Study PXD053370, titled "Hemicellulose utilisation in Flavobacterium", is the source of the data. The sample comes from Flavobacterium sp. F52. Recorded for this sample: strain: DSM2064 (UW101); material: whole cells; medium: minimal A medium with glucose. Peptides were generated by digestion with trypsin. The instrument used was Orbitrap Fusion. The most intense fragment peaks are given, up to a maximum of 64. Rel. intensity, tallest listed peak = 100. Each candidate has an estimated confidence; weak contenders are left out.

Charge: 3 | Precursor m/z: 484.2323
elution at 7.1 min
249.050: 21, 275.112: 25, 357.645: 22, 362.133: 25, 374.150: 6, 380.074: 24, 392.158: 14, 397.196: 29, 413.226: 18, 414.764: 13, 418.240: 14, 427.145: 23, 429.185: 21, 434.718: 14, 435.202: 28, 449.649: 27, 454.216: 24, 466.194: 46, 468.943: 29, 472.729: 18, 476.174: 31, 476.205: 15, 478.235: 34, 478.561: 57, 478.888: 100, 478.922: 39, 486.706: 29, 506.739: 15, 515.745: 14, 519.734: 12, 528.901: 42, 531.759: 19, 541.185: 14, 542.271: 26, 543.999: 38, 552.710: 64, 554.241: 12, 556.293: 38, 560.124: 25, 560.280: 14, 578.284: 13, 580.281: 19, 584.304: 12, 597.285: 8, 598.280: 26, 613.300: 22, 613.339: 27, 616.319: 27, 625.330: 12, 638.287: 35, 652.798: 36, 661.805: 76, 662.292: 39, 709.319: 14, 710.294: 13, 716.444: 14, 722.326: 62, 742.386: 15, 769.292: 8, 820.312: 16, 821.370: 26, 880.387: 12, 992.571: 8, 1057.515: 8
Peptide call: KEYSSDKAETHR
Confidence in the match: secure, 98%
Chemical formula: C60H95N19O23 | Cleavages seen: 7 of 11 | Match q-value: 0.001 | Neutral mass: 1449.675 Da | Residues whose order the peaks leave open: S4-D6, T10-R12
Marked peaks: 413.226 is y3, 478.235 is prec-H2O+++, 478.561 is prec-NH3+++, 506.739 is y9-H2O++, 515.745 is y9++, 519.734 is b9++, 542.271 is y4, 597.285 is y10++, 613.300 is y5, 652.798 is y11-H2O++, 661.805 is y11++, 710.294 is b6, 821.370 is b7-NH3